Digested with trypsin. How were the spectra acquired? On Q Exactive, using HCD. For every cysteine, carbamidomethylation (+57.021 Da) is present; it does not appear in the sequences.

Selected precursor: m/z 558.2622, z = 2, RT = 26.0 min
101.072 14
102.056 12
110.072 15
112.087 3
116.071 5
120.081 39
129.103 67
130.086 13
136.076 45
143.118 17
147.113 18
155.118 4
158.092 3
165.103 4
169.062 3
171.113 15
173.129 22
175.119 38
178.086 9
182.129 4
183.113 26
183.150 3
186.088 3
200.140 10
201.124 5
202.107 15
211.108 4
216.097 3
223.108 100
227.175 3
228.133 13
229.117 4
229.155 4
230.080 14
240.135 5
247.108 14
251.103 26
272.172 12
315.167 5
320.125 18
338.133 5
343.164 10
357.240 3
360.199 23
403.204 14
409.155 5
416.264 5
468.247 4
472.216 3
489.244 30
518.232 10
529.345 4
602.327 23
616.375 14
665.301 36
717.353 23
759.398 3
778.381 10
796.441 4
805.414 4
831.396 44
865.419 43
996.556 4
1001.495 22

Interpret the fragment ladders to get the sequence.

Taking the precursor at m/z 558.2622 with its charge of 2+, we get a neutral mass of 1114.510 Da.

y series, read from the C-terminus, beginning at water plus a proton (19.018):
y1 175.119: +156.101 = R
y3 403.204: +228.085 = maybe M + P, or N + N; order not shown
y4 518.232: +115.028 = D
y5 665.301: +147.069 = F
y6 778.381: +113.080 = L/I
y7 865.419: +87.038 = S
Gap from the last y ion to MH+: 250.10 = maybe S + Y; order not shown

b series, N-terminal end first, starting from the mass of a proton (1.007):
b2 251.103: +250.096 = maybe S + Y; order not shown
b3 338.133: +87.030 = S

Result: [250.096 Da]SLFD[228.085 Da]R, incomplete where a mass is shown. Leu and Ile weigh the same, so both are written L.

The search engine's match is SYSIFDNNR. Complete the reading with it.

- SY: calculated 250.095, observed 250.096
- NN: calculated 228.086, observed 228.085
Its calculated mass is 1114.504 Da, and the precursor gives 1114.510.

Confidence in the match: secure, 99%
Fragment matches: 175.12 (y1), 403.20 (y3), 518.23 (y4), 665.30 (y5), 778.38 (y6), 865.42 (y7), 251.10 (b2), 338.13 (b3), 158.09 (y1-NH3), 320.13 (b3-H2O), 223.11 (a2), 112.09 (R-NH3 immonium), 120.08 (F immonium), 136.08 (Y immonium)